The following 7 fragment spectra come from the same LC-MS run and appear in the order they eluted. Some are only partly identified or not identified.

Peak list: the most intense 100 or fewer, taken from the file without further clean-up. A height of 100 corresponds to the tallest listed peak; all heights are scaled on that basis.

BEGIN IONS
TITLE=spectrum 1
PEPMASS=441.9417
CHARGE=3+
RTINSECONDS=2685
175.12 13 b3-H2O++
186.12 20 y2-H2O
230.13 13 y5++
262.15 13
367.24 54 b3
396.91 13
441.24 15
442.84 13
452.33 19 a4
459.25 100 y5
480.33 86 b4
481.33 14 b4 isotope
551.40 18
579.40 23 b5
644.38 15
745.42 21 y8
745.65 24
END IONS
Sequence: RPLLVTGKPGTGK - fairly confident
Order taken from the database: R1-L3, T6-K8, P9-K13

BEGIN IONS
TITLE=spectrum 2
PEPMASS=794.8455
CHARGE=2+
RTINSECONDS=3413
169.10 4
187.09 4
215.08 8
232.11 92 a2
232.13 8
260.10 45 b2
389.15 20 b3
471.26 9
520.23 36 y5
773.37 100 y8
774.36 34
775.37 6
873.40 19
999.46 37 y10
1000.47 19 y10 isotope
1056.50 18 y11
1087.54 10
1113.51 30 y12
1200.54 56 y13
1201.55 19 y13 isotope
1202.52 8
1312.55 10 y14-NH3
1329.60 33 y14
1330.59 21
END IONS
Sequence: C[+57.0215]VESGGPEPGVGC[+57.0215]AGR - fairly confident
Order taken from the database: C1-V2, P7-E8, P9-V11, G12-R16

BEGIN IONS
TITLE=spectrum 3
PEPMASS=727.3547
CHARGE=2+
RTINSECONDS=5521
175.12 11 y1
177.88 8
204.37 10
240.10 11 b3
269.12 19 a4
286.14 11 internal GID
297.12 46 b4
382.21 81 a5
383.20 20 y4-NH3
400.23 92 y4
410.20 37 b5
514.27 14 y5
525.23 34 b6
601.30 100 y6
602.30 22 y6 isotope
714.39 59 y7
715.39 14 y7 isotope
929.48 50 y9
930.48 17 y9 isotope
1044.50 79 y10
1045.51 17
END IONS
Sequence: [-17.0265]-QGAGIDSQISNPGAR - confident
Order taken from the database: Q1-A3, S7-Q8, P12-A14

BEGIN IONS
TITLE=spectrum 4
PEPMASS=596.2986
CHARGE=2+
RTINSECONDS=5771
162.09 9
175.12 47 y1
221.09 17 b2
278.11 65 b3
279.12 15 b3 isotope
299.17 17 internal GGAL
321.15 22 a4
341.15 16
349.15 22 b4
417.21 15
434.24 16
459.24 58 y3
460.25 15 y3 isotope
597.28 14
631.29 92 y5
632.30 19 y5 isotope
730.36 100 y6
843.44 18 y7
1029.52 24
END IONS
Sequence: YGGALVGDFHR - confident
Order taken from the database: Y1-G2, G7-D8, F9-H10

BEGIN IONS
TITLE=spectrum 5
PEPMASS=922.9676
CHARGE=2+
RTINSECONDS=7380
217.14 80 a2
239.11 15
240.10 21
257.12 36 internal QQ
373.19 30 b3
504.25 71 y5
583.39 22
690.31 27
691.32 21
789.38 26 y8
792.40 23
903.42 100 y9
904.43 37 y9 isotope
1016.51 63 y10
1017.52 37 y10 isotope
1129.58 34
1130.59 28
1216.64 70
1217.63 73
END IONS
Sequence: MIQQQSLLNVADNSGAR - leaning / MIQQQSILNVADNSGAR - doubtful
I/L variants: identical fragment masses.

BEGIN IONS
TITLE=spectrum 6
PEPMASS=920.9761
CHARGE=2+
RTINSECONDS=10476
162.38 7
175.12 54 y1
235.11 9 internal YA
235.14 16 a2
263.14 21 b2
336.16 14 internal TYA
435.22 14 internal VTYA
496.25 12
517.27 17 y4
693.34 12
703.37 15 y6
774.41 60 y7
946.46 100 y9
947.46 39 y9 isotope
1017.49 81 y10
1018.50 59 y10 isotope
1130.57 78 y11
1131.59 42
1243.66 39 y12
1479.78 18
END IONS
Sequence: YVTYALLAGDASVLNDR - confident
Order taken from the database: Y1-V2, T3-A5, G9-D10, S12-V13, L14-D16

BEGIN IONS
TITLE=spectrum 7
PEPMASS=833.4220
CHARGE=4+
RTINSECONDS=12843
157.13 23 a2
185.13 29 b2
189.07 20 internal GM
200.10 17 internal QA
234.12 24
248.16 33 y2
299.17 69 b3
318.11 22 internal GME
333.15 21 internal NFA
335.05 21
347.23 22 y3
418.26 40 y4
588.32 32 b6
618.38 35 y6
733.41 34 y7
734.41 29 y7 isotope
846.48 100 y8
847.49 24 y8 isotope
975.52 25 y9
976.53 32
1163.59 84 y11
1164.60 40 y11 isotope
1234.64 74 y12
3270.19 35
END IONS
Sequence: ALNFAATNAFQAAQTFSTAVAAGMELDSIAVTK - fairly confident
Order taken from the database: A1-L2, F4-A6, T7-A21, G23-M24, S28-I29, T32-K33

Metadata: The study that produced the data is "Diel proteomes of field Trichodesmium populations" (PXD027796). The sample: organism: Trichodesmium; material: colonies of mixed morphology; setting: open ocean surface, subtropical Atlantic; extract: SDS protein extract, tryptic digest. The protease here was trypsin. Note that the instrument was Q Exactive HF.